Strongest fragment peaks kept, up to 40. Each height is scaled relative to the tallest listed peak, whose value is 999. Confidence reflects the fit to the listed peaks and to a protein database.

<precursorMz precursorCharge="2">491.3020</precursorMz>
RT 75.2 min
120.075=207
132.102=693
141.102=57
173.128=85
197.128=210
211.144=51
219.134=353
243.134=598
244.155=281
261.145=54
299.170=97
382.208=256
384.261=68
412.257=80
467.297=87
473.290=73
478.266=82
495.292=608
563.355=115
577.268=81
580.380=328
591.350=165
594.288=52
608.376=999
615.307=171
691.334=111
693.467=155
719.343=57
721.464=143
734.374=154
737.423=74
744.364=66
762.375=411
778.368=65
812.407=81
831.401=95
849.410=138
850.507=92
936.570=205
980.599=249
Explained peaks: 132.10 (y1 +L) | 261.15 (y2 +E) | 211.14 (b2 +LP) | 495.29 (b5 +VGQ) | 608.38 (b6 +L) | 721.46 (b7 +L) | 850.51 (b8 +E) | 243.13 (y2-H2O) | 478.27 (b5-NH3) | 591.35 (b6-NH3) | 467.30 (a5) | 580.38 (a6) | 693.47 (a7) | 197.13 (internal PV) | 299.17 (internal GQL) | 382.21 (internal PVGQ) | 412.26 (internal GQLL)
Rank 1: LPVGQLLEL (confidence 0.99)
Molecular formula: C46H80N10O13
Calculated mass: 980.5906 Da
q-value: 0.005
Protein: Metal transporter CNNM3 (CNNM3, Q8NE01)
Protein's organism: Homo sapiens
Order taken from the database: L1-P2, V3-Q5

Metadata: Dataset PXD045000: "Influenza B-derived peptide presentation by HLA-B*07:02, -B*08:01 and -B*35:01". The analysed material came from Homo sapiens. Experimental condition: strain: C1R.B*07:02; material: B-lymphoblastoid cells; genotype: transfected with HLA-B*07:02; treatment: uninfected; extract: HLA class I peptides immunopurified with W6/32 antibody; fraction: pool 6. The peptides were measured without protease digestion. The mass spectrometer was Q Exactive.